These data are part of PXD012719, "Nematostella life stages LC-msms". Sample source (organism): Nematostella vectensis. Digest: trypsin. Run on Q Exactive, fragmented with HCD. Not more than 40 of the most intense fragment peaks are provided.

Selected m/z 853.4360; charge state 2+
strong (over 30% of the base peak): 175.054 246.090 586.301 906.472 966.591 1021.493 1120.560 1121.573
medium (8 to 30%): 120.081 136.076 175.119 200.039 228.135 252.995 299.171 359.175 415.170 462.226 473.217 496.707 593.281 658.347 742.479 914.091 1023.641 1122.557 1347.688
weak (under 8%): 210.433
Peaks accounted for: 175.119 [y1 +R], 462.226 [y4 +SAE], 906.472 [y8], 1021.493 [y9 +D], 1120.560 [y10 +V], 1347.688 [y12 +NI], 175.054 [b1 +[Carbamyl]-M], 246.090 [b2 +A], 359.175 [b3 +L], 473.217 [b4 +N], 586.301 [b5 +I], 228.135 [LN internal], 299.171 [ALN internal], 1121.573 [y10 isotope]
Candidates, best first:
- [Carbamyl]-MALNIVDTVLMSAER (90%)
Mods: carbamylation on the N-terminus
Chemical formula: C71H124N20O24S2
Theoretical neutral mass: 1704.8539 Da
Source protein: Septin-type G domain-containing protein (NEMVEDRAFT_v1g240575, A7RTI7)
Location: 335-349
Organism: Nematostella vectensis
Measured neutral mass: 1704.857 Da